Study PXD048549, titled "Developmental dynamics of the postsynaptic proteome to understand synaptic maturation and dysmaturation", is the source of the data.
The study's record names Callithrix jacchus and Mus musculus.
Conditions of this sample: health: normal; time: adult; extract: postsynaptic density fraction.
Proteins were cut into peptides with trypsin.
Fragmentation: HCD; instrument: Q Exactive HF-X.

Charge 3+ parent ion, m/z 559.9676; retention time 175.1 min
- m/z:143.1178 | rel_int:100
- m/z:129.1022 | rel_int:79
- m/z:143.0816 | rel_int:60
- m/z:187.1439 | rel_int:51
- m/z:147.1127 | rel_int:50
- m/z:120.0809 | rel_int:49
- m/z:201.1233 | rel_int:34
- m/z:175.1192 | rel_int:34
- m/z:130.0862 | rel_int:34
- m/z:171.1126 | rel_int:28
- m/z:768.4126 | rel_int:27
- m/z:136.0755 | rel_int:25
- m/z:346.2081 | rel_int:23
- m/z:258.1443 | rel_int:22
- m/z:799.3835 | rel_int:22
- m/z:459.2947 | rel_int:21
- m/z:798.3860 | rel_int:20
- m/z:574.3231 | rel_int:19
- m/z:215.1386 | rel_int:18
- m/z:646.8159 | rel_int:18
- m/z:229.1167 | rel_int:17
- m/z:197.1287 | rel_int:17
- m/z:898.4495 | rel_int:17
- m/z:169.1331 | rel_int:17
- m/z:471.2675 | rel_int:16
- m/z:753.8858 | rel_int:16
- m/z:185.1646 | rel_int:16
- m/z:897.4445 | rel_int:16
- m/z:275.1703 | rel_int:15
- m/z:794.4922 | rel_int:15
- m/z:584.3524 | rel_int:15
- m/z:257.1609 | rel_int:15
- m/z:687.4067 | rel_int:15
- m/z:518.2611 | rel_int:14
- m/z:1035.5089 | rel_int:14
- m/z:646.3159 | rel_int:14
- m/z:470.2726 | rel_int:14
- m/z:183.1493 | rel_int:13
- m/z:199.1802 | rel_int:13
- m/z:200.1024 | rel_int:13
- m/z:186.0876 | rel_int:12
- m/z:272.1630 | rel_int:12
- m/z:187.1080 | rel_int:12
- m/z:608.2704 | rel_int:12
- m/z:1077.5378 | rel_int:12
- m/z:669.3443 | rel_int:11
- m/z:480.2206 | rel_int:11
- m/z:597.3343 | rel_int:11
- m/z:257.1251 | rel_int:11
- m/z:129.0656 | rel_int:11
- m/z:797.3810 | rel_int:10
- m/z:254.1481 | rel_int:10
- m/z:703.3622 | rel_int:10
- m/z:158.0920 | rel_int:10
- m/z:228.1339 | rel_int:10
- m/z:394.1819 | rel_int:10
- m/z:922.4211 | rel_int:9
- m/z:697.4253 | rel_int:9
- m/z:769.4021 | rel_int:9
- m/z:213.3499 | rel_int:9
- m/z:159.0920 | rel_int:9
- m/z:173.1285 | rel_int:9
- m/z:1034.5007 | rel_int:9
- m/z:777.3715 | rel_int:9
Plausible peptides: {"AAGGVEHQQLLDLAQK": "99%"}
Elemental formula: C72H120N22O24; Monoisotopic mass: 1676.8846 Da; Precursor mass error: -2.2 ppm; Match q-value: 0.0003; Observed mass: 1676.881 Da; Peptide ends: one end was not made by the enzyme; Residues the ladder does not order: V5-E6, H7-L10
Assignments: 147.1127: y1; 275.1703: y2; 346.2081: y3; 459.2947: y4; 574.3231: y5; 687.4067: y6; 597.3343: y10++; 768.4126: y14++; 143.0816: b2; 200.1024: b3; 257.1251: b4; 129.1022: y1-H2O; 130.0862: y1-NH3; 257.1609: y2-H2O; 258.1443: y2-NH3; 186.0876: internal-AGG; 394.1819: internal-HQQ